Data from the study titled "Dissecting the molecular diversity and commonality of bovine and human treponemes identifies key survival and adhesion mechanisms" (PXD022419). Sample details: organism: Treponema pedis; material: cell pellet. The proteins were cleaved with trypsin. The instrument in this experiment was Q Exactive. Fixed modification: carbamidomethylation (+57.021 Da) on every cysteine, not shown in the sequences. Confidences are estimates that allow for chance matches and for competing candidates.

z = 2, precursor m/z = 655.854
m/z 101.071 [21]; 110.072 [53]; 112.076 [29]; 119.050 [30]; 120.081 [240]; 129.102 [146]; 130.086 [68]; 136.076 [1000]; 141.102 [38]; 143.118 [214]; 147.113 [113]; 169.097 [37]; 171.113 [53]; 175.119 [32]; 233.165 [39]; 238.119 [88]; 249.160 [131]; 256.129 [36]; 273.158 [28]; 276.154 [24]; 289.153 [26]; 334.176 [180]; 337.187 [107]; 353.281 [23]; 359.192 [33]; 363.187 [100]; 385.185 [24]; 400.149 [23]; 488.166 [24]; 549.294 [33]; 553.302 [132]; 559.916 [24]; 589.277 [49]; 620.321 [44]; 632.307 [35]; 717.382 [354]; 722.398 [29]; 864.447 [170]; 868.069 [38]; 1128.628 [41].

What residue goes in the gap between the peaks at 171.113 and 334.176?
Gap of 163.063 observed, consistent with residue mass 163.063 for tyrosine (Y).

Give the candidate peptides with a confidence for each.
GIYLFPASVSEK (confident)

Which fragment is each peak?
120.081 -> immonium F | 129.102 -> y1-H2O | 130.086 -> y1-NH3 | 136.076 -> immonium Y | 141.102 -> internal PA-CO | 143.118 -> a2 | 147.113 -> y1 | 169.097 -> internal PA | 171.113 -> b2 | 238.119 -> internal PAS-H2O | 256.129 -> internal PAS | 276.154 -> y2 | 334.176 -> b3 | 359.192 -> y7 2+ | 363.187 -> y3 | 549.294 -> y5 | 620.321 -> y6 | 717.382 -> y7 | 864.447 -> y8

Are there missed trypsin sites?
No missed cleavages.

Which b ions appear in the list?
b2 and b3.

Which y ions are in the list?
y1, y2, y3, y5, y6, y7 and y8.